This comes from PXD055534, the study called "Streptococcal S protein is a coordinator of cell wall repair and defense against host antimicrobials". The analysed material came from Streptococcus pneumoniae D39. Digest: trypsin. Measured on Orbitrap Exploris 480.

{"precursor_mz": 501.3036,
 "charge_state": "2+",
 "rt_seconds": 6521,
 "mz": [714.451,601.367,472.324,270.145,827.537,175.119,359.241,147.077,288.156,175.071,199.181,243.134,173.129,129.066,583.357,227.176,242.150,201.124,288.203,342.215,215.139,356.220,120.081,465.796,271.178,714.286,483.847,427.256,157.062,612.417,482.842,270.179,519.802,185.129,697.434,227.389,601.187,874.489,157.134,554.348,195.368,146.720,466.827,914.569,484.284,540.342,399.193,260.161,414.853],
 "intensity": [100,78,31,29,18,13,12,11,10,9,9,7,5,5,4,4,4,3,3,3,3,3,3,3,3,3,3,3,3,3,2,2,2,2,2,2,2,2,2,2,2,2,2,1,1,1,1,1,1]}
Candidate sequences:
1) SSILEIALR: very strong
Formula: C44H80N12O14; Calculated mass: 1000.5917 Da; Precursor mass error: +0.9 ppm; Backbone bonds with an ion: 8 of 8; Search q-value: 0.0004; Source protein: Cps2I (cps2I, Q9ZII0)
Fragment matches: 147.08: a2, 157.06: b2-H2O, 157.13: IA-CO internal, 173.13: SI-CO internal, 175.07: b2, 175.12: y1, 185.13: IA internal, 199.18: IL-CO internal, 201.12: SI internal, 215.14: LE-CO internal, 227.18: IL internal, 243.13: LE internal, 260.16: a3, 270.15: b3-H2O, 271.18: y2-NH3, 288.16: b3, 288.20: y2, 342.22: y3-NH3, 356.22: ILE internal, 359.24: y3, 427.26: LEIA internal, 472.32: y4, 583.36: y5-H2O, 601.37: y5, 714.45: y6, 827.54: y7, 914.57: y8